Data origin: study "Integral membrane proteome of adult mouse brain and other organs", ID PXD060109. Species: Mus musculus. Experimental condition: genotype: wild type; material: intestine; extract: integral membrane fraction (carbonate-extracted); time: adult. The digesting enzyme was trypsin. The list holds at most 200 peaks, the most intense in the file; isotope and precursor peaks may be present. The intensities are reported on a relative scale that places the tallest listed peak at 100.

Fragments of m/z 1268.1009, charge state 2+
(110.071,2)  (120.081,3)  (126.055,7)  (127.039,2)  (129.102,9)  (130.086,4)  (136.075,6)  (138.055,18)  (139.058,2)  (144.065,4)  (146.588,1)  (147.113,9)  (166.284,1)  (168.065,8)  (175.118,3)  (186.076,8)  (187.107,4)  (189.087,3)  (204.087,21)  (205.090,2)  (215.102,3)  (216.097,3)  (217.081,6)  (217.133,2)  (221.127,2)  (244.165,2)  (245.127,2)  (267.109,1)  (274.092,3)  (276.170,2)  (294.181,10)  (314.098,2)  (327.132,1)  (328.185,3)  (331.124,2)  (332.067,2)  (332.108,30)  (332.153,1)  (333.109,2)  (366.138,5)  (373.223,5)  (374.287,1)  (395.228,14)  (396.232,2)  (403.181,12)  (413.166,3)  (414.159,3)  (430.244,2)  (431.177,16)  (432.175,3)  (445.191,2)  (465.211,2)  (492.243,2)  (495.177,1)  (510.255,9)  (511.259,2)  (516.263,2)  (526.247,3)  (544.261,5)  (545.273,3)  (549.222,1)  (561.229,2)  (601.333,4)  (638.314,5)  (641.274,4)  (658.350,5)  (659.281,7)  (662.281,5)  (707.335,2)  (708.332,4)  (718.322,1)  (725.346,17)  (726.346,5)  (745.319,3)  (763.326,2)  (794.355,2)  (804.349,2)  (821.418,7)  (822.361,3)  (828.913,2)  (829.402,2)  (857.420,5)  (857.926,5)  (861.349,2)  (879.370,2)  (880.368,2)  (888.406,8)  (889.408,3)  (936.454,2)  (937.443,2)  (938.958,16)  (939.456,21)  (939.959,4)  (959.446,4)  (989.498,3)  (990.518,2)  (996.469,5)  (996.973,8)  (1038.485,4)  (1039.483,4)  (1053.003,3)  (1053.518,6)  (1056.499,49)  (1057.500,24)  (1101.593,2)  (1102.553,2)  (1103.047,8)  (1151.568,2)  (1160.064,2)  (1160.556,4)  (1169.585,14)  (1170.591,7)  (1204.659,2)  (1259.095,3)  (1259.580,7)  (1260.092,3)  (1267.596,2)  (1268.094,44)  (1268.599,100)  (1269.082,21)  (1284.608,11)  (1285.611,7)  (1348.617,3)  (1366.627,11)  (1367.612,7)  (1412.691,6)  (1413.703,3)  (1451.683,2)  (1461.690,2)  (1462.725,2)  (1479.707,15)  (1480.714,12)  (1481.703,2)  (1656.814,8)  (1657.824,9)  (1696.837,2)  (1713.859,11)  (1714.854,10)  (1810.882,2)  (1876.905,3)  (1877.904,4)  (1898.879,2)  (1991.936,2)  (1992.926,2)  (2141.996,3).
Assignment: SEDVLDYGPFKDIPAYSQDTFK
Conf.: 0.99
PTMs: none | Molecular formula: C116H167N25O39 | Calculated mass: 2534.1853 Da | Error: +0.8 ppm | Explained intensity: 78% | Bond coverage: 19 of 21 | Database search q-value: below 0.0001 | Source protein: Dolichyl-diphosphooligosaccharide--protein glycosyltransferase subunit 1 (Rpn1, Q91YQ5) | Order not shown by the fragments: S1-E2, P9-F10
Peak annotations:
| m/z | ion |
|---|---|
| 147.113 | y1 |
| 294.181 | y2 |
| 395.228 | y3 |
| 510.255 | y4 |
| 638.314 | y5 |
| 725.346 | y6 |
| 888.406 | y7 |
| 959.446 | y8 |
| 1056.499 | y9 |
| 1169.585 | y10 |
| 1284.608 | y11 |
| 1412.691 | y12 |
| 1656.814 | y14 |
| 828.913 | y14 2+ |
| 1713.859 | y15 |
| 857.420 | y15 2+ |
| 1876.905 | y16 |
| 938.958 | y16 2+ |
| 1991.936 | y17 |
| 996.469 | y17 2+ |
| 1053.003 | y18 2+ |
| 1102.553 | y19 2+ |
| 1160.064 | y20 2+ |
| 217.081 | b2 |
| 332.108 | b3 |
| 431.177 | b4 |
| 544.261 | b5 |
| 659.281 | b6 |
| 822.361 | b7 |
| 879.370 | b8 |
| 1366.627 | b12 |
| 1479.707 | b13 |
| 129.102 | y1-H2O |
| 130.086 | y1-NH3 |
| 276.170 | y2-H2O |
| 492.243 | y4-H2O |
| 707.335 | y6-H2O |
| 1038.485 | y9-H2O |
| 1151.568 | y10-H2O |
| 1696.837 | y15-NH3 |
| 314.098 | b3-H2O |
| 413.166 | b4-H2O |
| 526.247 | b5-H2O |
| 641.274 | b6-H2O |
| 804.349 | b7-H2O |
| 861.349 | b8-H2O |
| 1348.617 | b12-H2O |
| 1461.690 | b13-H2O |
| 189.087 | a2 |
| 403.181 | a4 |
| 516.263 | a5 |
| 794.355 | a7 |
| 1259.095 | precursor-H2O 2+ |
| 1259.580 | precursor-NH3 2+ |
| 1268.094 | precursor 2+ |
| 187.107 | internal-DV-CO |
| 215.102 | internal-DV |
| 216.097 | internal-SQ |
| 217.133 | internal-PF-CO |
| 245.127 | internal-PF |
| 328.185 | internal-DVL |
| 331.124 | internal-SQD |
| 373.223 | internal-PFK |
| 430.244 | internal-GPFK |
| 432.175 | internal-SQDT |
| 465.211 | internal-YGPF |
| 601.333 | internal-PFKDI |
| 662.281 | internal-PAYSQD |
| 120.081 | imm F |
| 136.075 | imm Y |
| 333.109 | b3 M+1 |
| 396.232 | y3 M+1 |
| 511.259 | y4 M+1 |
| 726.346 | y6 M+1 |
| 857.926 | y15 2+ M+1 |
| 880.368 | b8 M+1 |
| 889.408 | y7 M+1 |
| 939.456 | y16 2+ M+1 |
| 939.959 | y16 2+ M+2 |
| 996.973 | y17 2+ M+1 |
| 1039.483 | y9-H2O M+1 |
| 1057.500 | y9 M+1 |
| 1160.556 | y20 2+ M+1 |
| 1170.591 | y10 M+1 |
| 1260.092 | precursor-NH3 2+ M+1 |
| 1268.599 | precursor 2+ M+1 |
| 1285.611 | y11 M+1 |
| 1413.703 | y12 M+1 |
| 1480.714 | b13 M+1 |
| 1657.824 | y14 M+1 |
| 1714.854 | y15 M+1 |
| 1877.904 | y16 M+1 |
| 1992.926 | y17 M+1 |